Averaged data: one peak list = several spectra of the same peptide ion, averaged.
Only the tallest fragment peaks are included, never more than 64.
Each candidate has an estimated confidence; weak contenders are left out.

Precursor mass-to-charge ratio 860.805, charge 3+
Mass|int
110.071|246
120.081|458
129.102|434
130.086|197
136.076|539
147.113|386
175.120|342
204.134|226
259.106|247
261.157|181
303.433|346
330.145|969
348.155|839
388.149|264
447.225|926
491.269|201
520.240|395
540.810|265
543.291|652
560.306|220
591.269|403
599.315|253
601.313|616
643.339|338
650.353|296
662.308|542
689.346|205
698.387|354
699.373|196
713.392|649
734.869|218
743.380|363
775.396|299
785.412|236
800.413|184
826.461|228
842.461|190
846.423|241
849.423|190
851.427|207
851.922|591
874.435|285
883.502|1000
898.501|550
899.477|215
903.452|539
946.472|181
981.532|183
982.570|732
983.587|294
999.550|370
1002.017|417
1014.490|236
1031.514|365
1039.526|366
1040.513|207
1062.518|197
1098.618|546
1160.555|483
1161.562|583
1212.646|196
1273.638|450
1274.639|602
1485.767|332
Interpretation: RVVEDVSLTVNSGEIVGLLGPNGAGK
Certainty: very strong, 99%
Molecular formula: C111H190N32O38
Monoisotopic mass: 2579.3919 Da
Bonds covered: 15 of 25
Source protein: Lipopolysaccharide export system ATP-binding protein LptB (lptB, P0A9V1)
Protein's organism: Escherichia coli
Stretches of unproven order: R1-D5, G13-E14, G17-L18, L19-G20, P21-A24
Annotation:
147.11	y1+
204.13	y2+
543.29	y6+
713.39	y8+
883.50	y10+
982.57	y11+
599.32	b5+
698.39	b6+
785.41	b7+
898.50	b8+
999.55	b9+
1098.62	b10+
1212.65	b11+
650.35	b12++
1485.77	b14+
743.38	b14++
129.10	y1-H2O+
130.09	y1-NH3+
120.08	b2-NH3++
981.53	b9-H2O+
491.27	b9-H2O++
540.81	b10-H2O++
734.87	b14-NH3++
259.11	NSG internal
388.15	NSGE internal
983.59	y11+ 13C

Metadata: This sample is of Escherichia coli origin. For these spectra the fragmentation method was HCD.